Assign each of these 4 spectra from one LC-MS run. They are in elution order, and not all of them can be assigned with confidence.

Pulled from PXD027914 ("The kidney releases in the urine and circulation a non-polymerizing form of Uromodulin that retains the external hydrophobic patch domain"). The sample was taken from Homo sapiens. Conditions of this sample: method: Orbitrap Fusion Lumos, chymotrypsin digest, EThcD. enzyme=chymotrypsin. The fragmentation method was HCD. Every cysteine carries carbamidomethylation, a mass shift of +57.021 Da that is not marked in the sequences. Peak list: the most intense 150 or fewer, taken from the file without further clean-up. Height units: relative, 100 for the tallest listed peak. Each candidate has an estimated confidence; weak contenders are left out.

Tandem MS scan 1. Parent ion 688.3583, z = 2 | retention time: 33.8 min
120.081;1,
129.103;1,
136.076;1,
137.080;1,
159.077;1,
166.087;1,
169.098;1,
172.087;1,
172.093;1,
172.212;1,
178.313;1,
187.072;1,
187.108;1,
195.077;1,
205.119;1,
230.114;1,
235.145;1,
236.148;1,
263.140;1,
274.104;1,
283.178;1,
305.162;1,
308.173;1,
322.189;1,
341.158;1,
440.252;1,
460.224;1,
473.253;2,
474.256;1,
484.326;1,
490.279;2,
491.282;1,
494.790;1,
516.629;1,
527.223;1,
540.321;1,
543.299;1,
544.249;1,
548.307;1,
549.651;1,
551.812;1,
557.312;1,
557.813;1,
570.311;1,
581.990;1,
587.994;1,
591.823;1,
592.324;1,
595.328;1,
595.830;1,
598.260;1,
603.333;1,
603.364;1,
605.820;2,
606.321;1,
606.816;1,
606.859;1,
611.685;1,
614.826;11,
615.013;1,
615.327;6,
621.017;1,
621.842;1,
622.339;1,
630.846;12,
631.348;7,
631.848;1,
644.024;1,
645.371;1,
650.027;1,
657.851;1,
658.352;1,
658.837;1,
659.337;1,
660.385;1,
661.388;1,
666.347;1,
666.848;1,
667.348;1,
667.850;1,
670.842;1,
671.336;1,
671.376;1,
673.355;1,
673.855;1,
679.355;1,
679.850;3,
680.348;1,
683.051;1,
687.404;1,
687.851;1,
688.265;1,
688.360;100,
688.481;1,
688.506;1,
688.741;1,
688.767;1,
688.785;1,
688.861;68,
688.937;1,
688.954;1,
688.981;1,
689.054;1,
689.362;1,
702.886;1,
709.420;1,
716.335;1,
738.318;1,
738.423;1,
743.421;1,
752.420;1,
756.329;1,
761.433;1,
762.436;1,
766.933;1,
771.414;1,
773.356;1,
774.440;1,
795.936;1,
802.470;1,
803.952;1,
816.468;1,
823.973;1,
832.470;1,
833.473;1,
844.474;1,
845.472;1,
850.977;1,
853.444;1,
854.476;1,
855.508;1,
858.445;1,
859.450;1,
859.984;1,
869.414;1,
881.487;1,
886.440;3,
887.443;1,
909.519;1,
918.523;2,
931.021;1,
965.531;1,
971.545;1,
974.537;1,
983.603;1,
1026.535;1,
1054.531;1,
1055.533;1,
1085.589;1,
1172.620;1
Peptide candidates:
  DASNRATGIPARF (confident)
Matched peaks: 688.360 = precursor++ | 630.846 = y12++ | 631.348 = y12++ M+1 | 886.440 = b9 | 679.850 = precursor-NH3++ | 605.820 = b12++ | 490.279 = y4 | 473.253 = y4-NH3 | 832.470 = y8 | 679.355 = precursor-H2O++ | 680.348 = precursor-NH3++ M+1 | 606.321 = b12++ M+1 | 887.443 = b9 M+1 | 761.433 = y7 | 230.114 = int. ATG | 660.385 = y6 | 858.445 = a9 | 544.249 = b5 | 833.473 = y8 M+1 | 305.162 = y2-NH3 | 120.081 = F immonium | 166.087 = y1 | 1054.531 = b11 | 595.328 = y11++ | 474.256 = y4-NH3 M+1 | 773.356 = b8 | 491.282 = y4 M+1 | 869.414 = b9-NH3 | 762.436 = y7 M+1 | 187.072 = b2 | 595.830 = y11++ M+1 | 622.339 = y12-NH3++ | 859.450 = a9 M+1 | 971.545 = y9-NH3 | 621.842 = y12-H2O++ | 494.790 = y9++ | 159.077 = a2 | 1055.533 = b11 M+1 | 756.329 = b8-NH3 | 543.299 = y10-NH3++ | 661.388 = y6 M+1 | 716.335 = b7 | 551.812 = y10++ | 169.098 = int. PA | 1026.535 = a11 | 743.421 = y7-H2O | 1085.589 = y10-NH3 | 527.223 = b5-NH3 | 603.364 = y5 | 1172.620 = y11-NH3 | 322.189 = y2 | 598.260 = b6-NH3 | 631.848 = y12++ M+2 | 274.104 = b3

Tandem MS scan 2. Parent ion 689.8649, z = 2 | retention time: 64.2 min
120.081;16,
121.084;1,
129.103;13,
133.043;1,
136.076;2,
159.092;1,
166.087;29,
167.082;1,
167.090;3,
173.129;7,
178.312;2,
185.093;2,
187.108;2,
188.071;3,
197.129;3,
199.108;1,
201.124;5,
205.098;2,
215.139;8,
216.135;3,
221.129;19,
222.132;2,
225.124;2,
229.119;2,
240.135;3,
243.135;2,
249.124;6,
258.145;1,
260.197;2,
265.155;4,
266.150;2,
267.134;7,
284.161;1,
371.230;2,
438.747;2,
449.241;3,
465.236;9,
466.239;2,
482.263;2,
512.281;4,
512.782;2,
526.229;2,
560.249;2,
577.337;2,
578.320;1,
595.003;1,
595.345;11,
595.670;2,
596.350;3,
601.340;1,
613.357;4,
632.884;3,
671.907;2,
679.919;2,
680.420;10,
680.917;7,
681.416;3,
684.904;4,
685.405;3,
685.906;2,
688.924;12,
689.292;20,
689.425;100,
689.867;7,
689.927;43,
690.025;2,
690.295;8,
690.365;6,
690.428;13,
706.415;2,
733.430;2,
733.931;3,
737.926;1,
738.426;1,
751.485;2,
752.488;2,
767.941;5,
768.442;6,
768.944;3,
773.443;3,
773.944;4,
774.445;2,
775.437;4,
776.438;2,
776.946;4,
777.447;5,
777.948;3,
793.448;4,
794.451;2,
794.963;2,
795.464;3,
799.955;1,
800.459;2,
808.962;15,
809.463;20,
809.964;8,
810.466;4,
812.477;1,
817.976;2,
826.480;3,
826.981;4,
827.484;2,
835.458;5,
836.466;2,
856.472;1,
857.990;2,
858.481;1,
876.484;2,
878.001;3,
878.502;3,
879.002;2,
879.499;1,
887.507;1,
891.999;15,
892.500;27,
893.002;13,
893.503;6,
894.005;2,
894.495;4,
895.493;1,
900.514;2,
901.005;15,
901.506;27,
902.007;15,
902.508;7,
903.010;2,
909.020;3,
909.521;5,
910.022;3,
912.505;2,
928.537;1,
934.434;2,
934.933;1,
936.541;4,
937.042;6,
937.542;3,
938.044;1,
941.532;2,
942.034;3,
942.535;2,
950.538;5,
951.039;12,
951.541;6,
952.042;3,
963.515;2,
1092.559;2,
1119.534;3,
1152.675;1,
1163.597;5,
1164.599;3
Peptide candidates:
  SKAEFQDALEKL (leaning)
Matched peaks: 120.081 = F immonium | 689.867 = precursor++ | 1163.597 = y10 | 1119.534 = b10 | 216.135 = b2 | 1164.599 = y10 M+1 | 260.197 = y2 | 963.515 = y8 | 482.263 = y8++ | 1092.559 = y9 | 371.230 = y3-H2O | 199.108 = b2-NH3 | 121.084 = F immonium M+1

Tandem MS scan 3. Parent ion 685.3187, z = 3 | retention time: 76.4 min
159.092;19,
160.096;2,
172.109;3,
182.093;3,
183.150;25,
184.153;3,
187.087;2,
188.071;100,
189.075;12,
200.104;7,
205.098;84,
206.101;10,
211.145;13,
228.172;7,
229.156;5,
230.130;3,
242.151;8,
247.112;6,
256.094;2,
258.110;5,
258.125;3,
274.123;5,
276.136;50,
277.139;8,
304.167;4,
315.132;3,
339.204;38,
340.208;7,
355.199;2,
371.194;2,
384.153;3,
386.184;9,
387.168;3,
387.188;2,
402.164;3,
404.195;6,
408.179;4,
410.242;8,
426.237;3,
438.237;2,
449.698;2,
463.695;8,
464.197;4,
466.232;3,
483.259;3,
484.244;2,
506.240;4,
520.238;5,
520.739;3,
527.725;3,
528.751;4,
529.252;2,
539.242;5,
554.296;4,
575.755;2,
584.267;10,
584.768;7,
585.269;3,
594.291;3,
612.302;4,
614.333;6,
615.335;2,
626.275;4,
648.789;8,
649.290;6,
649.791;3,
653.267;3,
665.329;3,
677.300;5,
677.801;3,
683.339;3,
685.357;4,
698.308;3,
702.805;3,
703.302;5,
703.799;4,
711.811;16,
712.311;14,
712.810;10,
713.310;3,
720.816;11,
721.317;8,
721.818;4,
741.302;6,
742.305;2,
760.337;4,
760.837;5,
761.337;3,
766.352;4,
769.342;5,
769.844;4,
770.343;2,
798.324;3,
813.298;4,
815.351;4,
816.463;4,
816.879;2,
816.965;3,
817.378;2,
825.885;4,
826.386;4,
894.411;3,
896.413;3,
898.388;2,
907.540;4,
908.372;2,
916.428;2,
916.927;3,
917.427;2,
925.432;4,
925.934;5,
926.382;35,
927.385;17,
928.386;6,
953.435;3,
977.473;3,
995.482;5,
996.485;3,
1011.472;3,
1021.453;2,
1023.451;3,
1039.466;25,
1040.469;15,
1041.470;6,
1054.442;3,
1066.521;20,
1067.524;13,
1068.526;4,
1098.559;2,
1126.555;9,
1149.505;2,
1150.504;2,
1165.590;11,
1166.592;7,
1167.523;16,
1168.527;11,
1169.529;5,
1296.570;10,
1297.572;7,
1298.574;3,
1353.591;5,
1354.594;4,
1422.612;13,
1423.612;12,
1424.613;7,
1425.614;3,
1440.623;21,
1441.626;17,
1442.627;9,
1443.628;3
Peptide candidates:
  LCGAHSDGQLQEGSPIQAW (confident)
Matched peaks: 205.098 = y1 | 276.136 = y2 | 339.204 = int. PIQ | 926.382 = b9 | 183.150 = int. PI-CO | 1039.466 = b10 | 1440.623 = b14 | 159.092 = W immonium | 927.385 = b9 M+1 | 1441.626 = b14 M+1 | 711.811 = b14-H2O++ | 1167.523 = b11 | 1040.469 = b10 M+1 | 712.311 = b14-H2O++ M+1 | 1422.612 = b14-H2O | 211.145 = int. PI | 1423.612 = b14-H2O M+1 | 720.816 = b14++ | 1168.527 = b11 M+1 | 1296.570 = b12 | 584.267 = b11++ | 206.101 = y1 M+1 | 712.810 = b14-H2O++ M+2 | 386.184 = y3-H2O | 1442.627 = b14 M+2 | 410.242 = int. PIQA | 648.789 = b12++ | 721.317 = b14++ M+1 | 242.151 = int. QL | 277.139 = y2 M+1 | 463.695 = b9++ | 340.208 = int. PIQ M+1 | 1424.613 = b14-H2O M+2 | 1297.572 = b12 M+1 | 584.768 = b11++ M+1 | 200.104 = int. QA | 928.386 = b9 M+2 | 649.290 = b12++ M+1 | 741.302 = b7 | 614.333 = y5 | 1041.470 = b10 M+2 | 404.195 = y3 | 539.242 = b5 | 925.934 = b18++ M+1 | 258.110 = int. QE | 1169.529 = b11 M+2 | 769.342 = b15++ | 760.837 = b15-H2O++ M+1 | 274.123 = b2 | 1353.591 = b13 | 520.238 = b10++ | 677.300 = b13++ | 721.818 = b14++ M+2 | 760.337 = b15-H2O++ | 826.386 = b16++ M+1 | 769.844 = b15++ M+1 | 1354.594 = b13 M+1 | 464.197 = b9++ M+1 | 925.432 = b18++ | 825.885 = b16++ | 626.275 = b6 | 798.324 = b8 | 1011.472 = a10 | 677.801 = b13++ M+1 | 585.269 = b11++ M+2 | 1298.574 = b12 M+2 | 426.237 = int. SPIQ | 315.132 = int. QEG | 713.310 = a7 | 172.109 = int. QA-CO | 1443.628 = b14 M+3 | 520.739 = b10++ M+1 | 1425.614 = b14-H2O M+3 | 387.168 = y3-NH3 | 916.927 = b18-NH3++ | 258.125 = y2-H2O | 184.153 = int. PI-CO M+1 | 761.337 = b15-H2O++ M+2 | 402.164 = int. QEGS | 649.791 = b12++ M+2 | 817.378 = b16-NH3++ | 187.087 = y1-H2O | 908.372 = b9-H2O | 1150.504 = b11-NH3 | 1021.453 = b10-H2O | 355.199 = int. GSPI | 615.335 = y5 M+1 | 387.188 = y3-H2O M+1 | 742.305 = b7 M+1 | 917.427 = b18-NH3++ M+1 | 898.388 = a9 | 816.879 = b16-H2O++ | 160.096 = W immonium M+1 | 770.343 = b15++ M+2 | 371.194 = int. LQE | 916.428 = b18-H2O++ | 575.755 = b11-NH3++

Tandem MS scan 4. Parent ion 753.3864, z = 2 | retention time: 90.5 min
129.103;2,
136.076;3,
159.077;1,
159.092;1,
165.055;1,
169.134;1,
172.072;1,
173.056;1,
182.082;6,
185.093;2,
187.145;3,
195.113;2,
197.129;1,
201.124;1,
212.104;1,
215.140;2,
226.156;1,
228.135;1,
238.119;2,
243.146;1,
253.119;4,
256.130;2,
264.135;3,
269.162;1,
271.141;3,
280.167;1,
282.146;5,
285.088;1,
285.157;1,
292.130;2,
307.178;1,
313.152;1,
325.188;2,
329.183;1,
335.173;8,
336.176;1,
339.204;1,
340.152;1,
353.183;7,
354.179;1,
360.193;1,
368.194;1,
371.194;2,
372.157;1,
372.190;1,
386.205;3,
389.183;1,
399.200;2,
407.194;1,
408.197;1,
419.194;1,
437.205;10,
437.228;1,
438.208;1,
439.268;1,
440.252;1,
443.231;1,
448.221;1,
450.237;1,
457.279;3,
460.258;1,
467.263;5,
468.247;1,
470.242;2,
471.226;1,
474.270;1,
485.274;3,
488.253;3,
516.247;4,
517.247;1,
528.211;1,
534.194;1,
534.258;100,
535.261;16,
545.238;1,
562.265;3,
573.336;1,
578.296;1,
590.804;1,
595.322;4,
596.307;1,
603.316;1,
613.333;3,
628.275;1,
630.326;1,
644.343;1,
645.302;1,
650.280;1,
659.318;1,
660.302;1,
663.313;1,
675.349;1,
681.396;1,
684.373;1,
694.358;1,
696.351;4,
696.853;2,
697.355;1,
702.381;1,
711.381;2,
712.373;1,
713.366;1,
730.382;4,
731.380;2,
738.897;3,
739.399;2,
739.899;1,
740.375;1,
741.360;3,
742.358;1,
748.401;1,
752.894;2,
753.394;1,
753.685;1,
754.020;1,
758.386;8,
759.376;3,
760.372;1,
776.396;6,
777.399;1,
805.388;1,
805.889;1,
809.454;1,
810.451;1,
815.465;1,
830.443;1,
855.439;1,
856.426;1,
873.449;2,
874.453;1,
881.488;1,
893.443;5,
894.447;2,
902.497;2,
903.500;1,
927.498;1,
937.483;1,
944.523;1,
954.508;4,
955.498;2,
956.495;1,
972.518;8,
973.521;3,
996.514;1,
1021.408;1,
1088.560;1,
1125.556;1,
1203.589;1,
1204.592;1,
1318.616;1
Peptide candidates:
  TINGVQYPVPPSAY (confident)
Matched peaks: 534.258 = y5 | 535.261 = y5 M+1 | 437.205 = y4 | 972.518 = b9 | 758.386 = b7-H2O | 353.183 = int. PPSA | 776.396 = b7 | 182.082 = y1 | 893.443 = y8 | 282.146 = int. PPS | 467.263 = b5-H2O | 516.247 = y5-H2O | 595.322 = b6-H2O | 954.508 = b9-H2O | 253.119 = y2 | 730.382 = y7 | 488.253 = int. VQYP | 613.333 = b6 | 271.141 = int. NGV | 759.376 = b7-NH3 | 187.145 = a2 | 264.135 = int. QY-CO | 973.521 = b9 M+1 | 136.076 = Y immonium | 386.205 = b4 | 485.274 = b5 | 457.279 = a5 | 955.498 = b9-NH3 | 399.200 = int. NGVQ | 215.140 = b2 | 873.449 = b8 | 256.130 = int. PSA | 238.119 = int. PSA-H2O | 292.130 = int. QY | 185.093 = int. PS | 894.447 = y8 M+1 | 195.113 = int. PP | 731.380 = y7 M+1 | 777.399 = b7 M+1 | 855.439 = b8-H2O | 329.183 = b3 | 285.157 = int. ING | 748.401 = a7 | 856.426 = b8-NH3 | 438.208 = y4 M+1 | 596.307 = b6-NH3 | 944.523 = a9 | 368.194 = b4-H2O | 389.183 = int. QYP | 159.077 = int. SA | 517.247 = y5-H2O M+1 | 228.135 = int. IN | 340.152 = y3 | 712.373 = y7-H2O | 197.129 = b2-H2O | 468.247 = b5-NH3 | 172.072 = int. NG | 360.193 = int. YPV | 419.194 = y4-H2O | 448.221 = int. GVQY | 874.453 = b8 M+1 | 956.495 = b9-NH3 M+1